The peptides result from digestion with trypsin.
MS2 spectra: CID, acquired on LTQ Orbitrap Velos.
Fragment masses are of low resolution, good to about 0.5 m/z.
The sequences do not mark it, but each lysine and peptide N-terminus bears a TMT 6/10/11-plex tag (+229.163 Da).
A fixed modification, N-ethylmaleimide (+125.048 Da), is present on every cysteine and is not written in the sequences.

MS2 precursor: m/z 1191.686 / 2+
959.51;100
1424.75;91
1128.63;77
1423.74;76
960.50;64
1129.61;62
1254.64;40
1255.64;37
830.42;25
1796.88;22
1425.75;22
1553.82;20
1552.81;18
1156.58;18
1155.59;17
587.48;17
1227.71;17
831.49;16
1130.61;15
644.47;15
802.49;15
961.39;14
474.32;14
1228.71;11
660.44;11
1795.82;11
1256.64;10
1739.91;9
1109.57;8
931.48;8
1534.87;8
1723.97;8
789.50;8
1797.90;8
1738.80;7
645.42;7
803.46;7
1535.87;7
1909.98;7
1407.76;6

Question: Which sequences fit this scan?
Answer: LMLGWEPVVPLEEGLNK - 0.99

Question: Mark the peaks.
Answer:
b2+	474.32
b3+	587.48
b4+	644.47
b4+ M+1	645.42
y4+	660.44
y5+	789.50
a5+	802.49
b5+	830.42
b5+ M+1	831.49
a6+	931.48
b6+	959.51
b6+ M+1	960.50
y8+	1128.63
y8+ M+1	1129.61
b8+	1155.59
y9+	1227.71
y9+ M+1	1228.71
b9+	1254.64
b9+ M+1	1255.64
y11+	1423.74
y12-H2O+	1534.87
y12+	1552.81
y12+ M+1	1553.82
y13+	1738.80
y13+ M+1	1739.91
y14+	1795.82